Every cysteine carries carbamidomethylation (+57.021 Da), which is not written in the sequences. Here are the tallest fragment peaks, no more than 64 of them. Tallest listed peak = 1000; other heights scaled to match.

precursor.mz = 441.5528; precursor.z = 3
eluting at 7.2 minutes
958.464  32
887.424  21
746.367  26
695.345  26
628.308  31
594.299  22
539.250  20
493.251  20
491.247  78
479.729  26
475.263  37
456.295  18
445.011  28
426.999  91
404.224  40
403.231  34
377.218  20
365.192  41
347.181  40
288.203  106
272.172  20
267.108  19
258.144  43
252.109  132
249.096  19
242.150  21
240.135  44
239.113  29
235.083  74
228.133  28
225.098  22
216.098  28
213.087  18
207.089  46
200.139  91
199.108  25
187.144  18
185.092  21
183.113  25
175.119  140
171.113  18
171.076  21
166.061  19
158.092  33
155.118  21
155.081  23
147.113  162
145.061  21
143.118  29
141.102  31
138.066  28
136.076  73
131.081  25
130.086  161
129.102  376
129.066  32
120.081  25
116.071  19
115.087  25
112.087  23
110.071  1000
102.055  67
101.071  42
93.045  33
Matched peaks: 147.113 (y1), 491.247 (y5), 628.308 (y6), 887.424 (y9), 958.464 (y10), 479.729 (y10++), 252.109 (b2), 365.192 (b3), 493.251 (b5), 594.299 (b6), 695.345 (b7), 129.102 (y1-H2O), 130.086 (y1-NH3), 258.144 (y2-H2O), 235.083 (b2-NH3), 347.181 (b3-H2O), 101.071 (int. AG-CO), 129.066 (int. AG), 145.061 (int. SG), 200.139 (int. NI-CO), 207.089 (int. HS-H2O), 216.098 (int. SGA), 225.098 (int. HS), 228.133 (int. NI), 239.113 (int. TH), 242.150 (int. IAG), 102.055 (imm. E), 110.071 (imm. H)
Possible sequences:
* HNIAGTTHSGAEK [99%]
Mods: none
Calculated monoisotopic mass: 1321.6375 Da
Source protein: Tyrosine-protein phosphatase non-receptor type 12 (PTPN12, Q05209)
Protein positions: 653-665
Organism: Homo sapiens
Precursor neutral mass: 1321.637 Da
Order taken from the database: H1-N2, S9-E12

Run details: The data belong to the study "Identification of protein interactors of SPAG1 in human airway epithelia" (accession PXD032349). Source organism: Homo sapiens. The protease here was trypsin. Instrument: Q Exactive HF; fragmentation: HCD.